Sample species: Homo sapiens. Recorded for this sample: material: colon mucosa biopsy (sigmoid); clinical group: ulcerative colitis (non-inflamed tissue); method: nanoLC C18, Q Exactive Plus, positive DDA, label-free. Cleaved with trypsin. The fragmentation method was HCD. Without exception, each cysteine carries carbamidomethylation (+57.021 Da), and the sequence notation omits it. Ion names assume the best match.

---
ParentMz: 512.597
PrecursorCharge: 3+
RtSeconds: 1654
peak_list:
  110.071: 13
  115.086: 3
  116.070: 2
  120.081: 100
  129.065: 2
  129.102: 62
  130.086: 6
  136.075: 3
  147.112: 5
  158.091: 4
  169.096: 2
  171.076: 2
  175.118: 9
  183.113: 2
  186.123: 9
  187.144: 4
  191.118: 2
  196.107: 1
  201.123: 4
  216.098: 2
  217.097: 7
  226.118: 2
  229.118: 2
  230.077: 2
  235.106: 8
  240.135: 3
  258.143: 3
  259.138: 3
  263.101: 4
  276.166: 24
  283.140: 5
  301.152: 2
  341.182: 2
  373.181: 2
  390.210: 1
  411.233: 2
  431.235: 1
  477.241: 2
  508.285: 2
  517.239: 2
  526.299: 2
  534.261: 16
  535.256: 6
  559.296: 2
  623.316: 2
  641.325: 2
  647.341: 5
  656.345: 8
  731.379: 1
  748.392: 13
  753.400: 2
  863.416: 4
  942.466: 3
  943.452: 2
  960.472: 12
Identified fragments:
m/z 120.081: immonium F
m/z 276.166: y2
m/z 534.261: y5
m/z 748.392: y7
m/z 960.472: y9
m/z 186.123: internal-GK
m/z 175.118: y1
m/z 656.345: b6-NH3
m/z 235.106: a2
m/z 647.341: y6
m/z 263.101: b2
m/z 158.091: y1-NH3
m/z 863.416: y8
m/z 258.143: internal-LGS
m/z 942.466: y9-H2O
m/z 259.138: y2-NH3
m/z 240.135: internal-LGS-H2O
m/z 477.241: y4
m/z 517.239: y5-NH3
m/z 943.452: y9-NH3
m/z 301.152: internal-DGK
m/z 373.181: y3-NH3
m/z 216.098: b4-NH3++
m/z 341.182: internal-KPN(deam)
m/z 390.210: y3
Possible identities:
#1 FDGKKPN(deam)TLGSNTR | 99%
Modified residues: deamidation on N7
Matched intensity: 62%
Order taken from the database: F1-D2, G3-K5